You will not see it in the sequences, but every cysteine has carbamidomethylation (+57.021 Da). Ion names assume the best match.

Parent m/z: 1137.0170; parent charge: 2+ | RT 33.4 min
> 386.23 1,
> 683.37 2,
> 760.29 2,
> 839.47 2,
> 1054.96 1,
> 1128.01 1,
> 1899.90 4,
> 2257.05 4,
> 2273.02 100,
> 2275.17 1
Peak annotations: {"y6": 683.37, "y8": 839.47, "y18": 1899.90, "b7": 760.29, "b20-H2O(2+)": 1054.96, "precursor-H2O(2+)": 1128.01, "precursor": 2273.02}
Hits: {"EDEPTGMTSEELDGVVAQTHK": "uncertain"}
Measured neutral mass: 2272.019 Da

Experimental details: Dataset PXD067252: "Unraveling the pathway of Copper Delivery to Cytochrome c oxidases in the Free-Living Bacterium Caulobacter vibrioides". Species: Caulobacter vibrioides NA1000. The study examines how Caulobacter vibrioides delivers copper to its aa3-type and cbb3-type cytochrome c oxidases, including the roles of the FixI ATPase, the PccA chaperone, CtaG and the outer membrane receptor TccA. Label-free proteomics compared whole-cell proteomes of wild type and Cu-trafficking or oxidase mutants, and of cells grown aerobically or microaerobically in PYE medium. Experimental condition: strain: NA1000; material: whole cells. Proteins were cut into peptides with trypsin. The instrument used was timsTOF Pro.